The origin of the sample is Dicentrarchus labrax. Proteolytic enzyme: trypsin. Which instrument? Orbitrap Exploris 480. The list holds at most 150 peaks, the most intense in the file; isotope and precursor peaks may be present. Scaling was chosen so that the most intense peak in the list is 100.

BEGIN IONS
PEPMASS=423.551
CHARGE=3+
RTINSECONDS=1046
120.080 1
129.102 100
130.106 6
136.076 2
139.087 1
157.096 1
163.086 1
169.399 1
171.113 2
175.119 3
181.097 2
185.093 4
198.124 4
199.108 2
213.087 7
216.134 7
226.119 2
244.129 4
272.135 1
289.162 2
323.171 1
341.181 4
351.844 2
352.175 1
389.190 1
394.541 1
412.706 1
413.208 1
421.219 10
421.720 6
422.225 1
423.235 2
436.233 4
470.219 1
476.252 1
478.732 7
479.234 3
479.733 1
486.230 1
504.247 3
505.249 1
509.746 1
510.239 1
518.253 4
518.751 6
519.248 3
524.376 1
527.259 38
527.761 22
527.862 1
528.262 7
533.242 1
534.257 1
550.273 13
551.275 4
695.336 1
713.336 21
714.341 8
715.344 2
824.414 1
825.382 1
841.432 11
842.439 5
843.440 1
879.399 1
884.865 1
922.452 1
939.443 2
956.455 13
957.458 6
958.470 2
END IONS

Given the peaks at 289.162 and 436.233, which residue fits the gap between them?
For a gap of 147.071, the match is phenylalanine (F), with residue mass 147.068.

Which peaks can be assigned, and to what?
120.080 imm F, 136.076 imm Y, 157.096 b3++, 175.119 y1+, 185.093 internal-PD-CO, 198.124 b2-H2O+, 199.108 b2-NH3+, 213.087 internal-PD, 216.134 b2+, 244.129 internal-DK, 272.135 y2-NH3+, 289.162 y2+, 341.181 internal-KPD, 351.844 y8+++, 352.175 y8+++ isotope, 394.541 y9+++, 412.706 y6-NH3++, 413.208 y6-NH3++ isotope, 421.219 y6++, 421.720 y6++ isotope, 422.225 y6++ 2nd isotope, 436.233 y3+, 470.219 y7-NH3++, 478.732 y7++, 479.234 y7++ isotope, 479.733 y7++ 2nd isotope, 504.247 internal-PDKY, 505.249 internal-PDKY isotope, 518.253 y8-H2O++, 518.751 y8-NH3++, 519.248 y8-NH3++ isotope, 527.259 y8++, 527.761 y8++ isotope, 528.262 y8++ 2nd isotope, 533.242 y4-NH3+, 550.273 y4+, 551.275 y4+ isotope, 713.336 y5+, 714.341 y5+ isotope, 715.344 y5+ 2nd isotope, 841.432 y6+, 842.439 y6+ isotope, 843.440 y6+ 2nd isotope, 956.455 y7+, 957.458 y7+ isotope, 958.470 y7+ 2nd isotope

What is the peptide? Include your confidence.
1. SKPDKYNFNR - very high